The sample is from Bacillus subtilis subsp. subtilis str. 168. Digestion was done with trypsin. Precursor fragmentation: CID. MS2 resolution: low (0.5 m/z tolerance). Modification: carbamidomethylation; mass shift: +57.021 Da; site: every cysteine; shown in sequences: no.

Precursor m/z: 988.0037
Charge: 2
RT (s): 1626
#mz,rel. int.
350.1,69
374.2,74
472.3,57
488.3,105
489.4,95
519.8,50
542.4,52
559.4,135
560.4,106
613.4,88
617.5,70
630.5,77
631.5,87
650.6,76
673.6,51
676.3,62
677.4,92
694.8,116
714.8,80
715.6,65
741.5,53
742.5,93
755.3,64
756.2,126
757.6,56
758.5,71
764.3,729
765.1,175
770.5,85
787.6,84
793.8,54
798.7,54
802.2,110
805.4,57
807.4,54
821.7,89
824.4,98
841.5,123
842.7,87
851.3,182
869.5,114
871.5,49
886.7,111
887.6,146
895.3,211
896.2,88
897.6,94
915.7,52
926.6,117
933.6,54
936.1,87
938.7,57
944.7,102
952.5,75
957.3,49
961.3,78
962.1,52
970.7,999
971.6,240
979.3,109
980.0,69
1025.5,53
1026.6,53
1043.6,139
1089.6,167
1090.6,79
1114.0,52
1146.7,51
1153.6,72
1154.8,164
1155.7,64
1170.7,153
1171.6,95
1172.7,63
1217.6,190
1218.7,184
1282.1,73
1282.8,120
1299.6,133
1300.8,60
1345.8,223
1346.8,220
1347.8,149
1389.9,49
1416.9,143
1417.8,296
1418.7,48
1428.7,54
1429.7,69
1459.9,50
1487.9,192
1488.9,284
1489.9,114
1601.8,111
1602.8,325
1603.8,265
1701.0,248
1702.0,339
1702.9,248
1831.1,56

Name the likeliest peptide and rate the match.
1. VSFDVEQGARGAQAANVQK, 98%

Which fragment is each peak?
374.2 y3 | 488.3 y4 | 542.4 y5-NH3 | 559.4 y5 | 613.4 y6-NH3 | 630.5 y6 | 677.4 b6 | 741.5 y7-NH3 | 758.5 y7 | 764.3 y15++ | 787.6 b7-H2O | 805.4 b7 | 821.7 y16++ | 886.7 y9 | 895.3 y17++ | 933.6 b9 | 938.7 y18++ | 979.3 prec-H2O++ | 1089.6 b10 | 1090.6 b10 M+1 | 1146.7 b11 | 1170.7 y12 | 1171.6 y12 M+1 | 1217.6 b12 | 1218.7 b12 M+1 | 1345.8 b13 | 1346.8 b13 M+1 | 1416.9 b14 | 1459.9 a15 | 1487.9 b15 | 1601.8 b16 | 1701.0 b17